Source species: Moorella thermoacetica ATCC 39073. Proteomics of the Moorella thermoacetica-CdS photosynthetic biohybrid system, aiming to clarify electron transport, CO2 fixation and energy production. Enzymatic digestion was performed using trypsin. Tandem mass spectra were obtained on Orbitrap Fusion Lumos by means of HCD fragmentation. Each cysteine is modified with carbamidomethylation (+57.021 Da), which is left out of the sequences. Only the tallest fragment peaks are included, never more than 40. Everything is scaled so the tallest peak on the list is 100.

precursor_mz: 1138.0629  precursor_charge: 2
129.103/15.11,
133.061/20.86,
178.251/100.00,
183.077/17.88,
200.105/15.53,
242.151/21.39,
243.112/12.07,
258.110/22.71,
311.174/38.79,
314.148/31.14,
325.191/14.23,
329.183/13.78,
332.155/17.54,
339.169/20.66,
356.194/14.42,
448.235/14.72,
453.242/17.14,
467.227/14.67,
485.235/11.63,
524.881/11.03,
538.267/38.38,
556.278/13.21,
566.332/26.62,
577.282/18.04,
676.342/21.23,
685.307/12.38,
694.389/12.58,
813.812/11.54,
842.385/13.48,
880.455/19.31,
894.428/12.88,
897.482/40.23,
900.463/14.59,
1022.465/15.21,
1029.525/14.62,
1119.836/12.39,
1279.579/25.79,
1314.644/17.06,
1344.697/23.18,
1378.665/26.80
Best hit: EAGVQAM[Oxidation]VEGPGHVPLNQIQAN
ID confidence: strong, 90%
Could also be: -
PTMs: oxidation on M7
Calculated monoisotopic mass: 2274.1063 Da
Intensity explained: 60%
Bonds covered: 8 of 21
Order not shown by the fragments: E1-G3, V4-Q5, M7-E9, G10-H13, P15-I19, Q20-A21
Peak assignments: 897.482 y8, 538.267 b6-H2O, 314.148 y3-H2O, 1378.665 b14, 566.332 int. PLNQI, 1279.579 b13, 1344.697 y13, 258.110 b3, 242.151 int. QI, 133.061 y1, 339.169 b4-H2O, 880.455 y8-NH3, 183.077 b2-H2O, 332.155 y3, 1314.644 b14-CH4SO, 200.105 int. QA, 467.227 b5-H2O, 1029.525 y20-NH3(2+), 356.194 int. LNQ, 325.191 int. PLN, 556.278 b6, 694.389 int. PLNQIQ, 685.307 b7-H2O, 243.112 int. NQ, 485.235 b5